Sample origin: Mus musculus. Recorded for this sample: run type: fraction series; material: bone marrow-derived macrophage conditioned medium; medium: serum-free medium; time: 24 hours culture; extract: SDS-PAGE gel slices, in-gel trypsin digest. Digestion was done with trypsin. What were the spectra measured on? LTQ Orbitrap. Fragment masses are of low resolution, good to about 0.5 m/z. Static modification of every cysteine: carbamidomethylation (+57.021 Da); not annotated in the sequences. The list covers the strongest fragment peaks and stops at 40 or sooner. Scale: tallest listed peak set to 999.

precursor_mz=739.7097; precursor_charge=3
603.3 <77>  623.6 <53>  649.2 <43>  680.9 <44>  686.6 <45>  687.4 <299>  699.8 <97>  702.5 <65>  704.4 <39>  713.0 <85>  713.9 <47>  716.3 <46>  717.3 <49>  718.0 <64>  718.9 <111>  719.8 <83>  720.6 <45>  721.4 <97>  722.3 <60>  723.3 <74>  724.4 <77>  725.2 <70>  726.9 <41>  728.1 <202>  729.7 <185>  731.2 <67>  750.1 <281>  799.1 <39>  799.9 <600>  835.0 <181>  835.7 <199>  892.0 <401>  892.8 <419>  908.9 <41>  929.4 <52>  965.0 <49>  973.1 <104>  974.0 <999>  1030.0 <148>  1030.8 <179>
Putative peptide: ASLYNAVTTEDVEKLAAFM[Oxidation]K
Conf.: 90%
Modifications: oxidation on M19; Molecular formula: C98H157N23O33S; Calculated mass: 2216.1035 Da; Precursor mass error: +1.7 ppm; From protein: Phosphoserine aminotransferase (Psat1, Q99K85); Position in protein: 343-362; Organism: Mus musculus; Precursor neutral mass: 2216.107 Da
Annotation: {"603.3": "b6-NH3", "699.8": "y12++", "750.1": "y13++", "799.9": "y14++", "835.0": "y15++", "892.0": "y16++", "974.0": "y17++", "1030.0": "y18++"}